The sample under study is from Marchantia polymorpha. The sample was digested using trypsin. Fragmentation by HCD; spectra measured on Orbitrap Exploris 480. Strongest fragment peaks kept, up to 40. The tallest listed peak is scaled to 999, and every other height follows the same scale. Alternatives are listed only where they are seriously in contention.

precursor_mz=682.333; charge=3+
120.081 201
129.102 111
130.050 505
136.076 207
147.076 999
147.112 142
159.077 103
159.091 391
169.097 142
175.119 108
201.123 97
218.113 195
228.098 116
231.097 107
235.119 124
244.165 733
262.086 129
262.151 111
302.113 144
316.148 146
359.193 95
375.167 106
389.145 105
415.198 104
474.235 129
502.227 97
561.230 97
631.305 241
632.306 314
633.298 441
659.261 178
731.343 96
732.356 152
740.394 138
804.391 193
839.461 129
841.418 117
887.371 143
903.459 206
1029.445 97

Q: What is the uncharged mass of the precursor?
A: 2043.977 Da, the result of (m/z minus 1.00728) times 3.

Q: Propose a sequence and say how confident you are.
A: TENQDAIDAAIVNM(+15.99)LADPK
Estimated confidence: very high

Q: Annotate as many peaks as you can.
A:
129.102,y1-H2O
147.112,y1
231.097,b2
244.165,y2
359.193,y3
375.167,int(NM(+15.99)L)
474.235,int(IVNM(+15.99))
659.261,b6
740.394,y7-CH4SO
804.391,y7
839.461,y8-CH4SO
887.371,b8
903.459,y8
1029.445,b10

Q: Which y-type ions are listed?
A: y1, y2, y3, y7 and y8.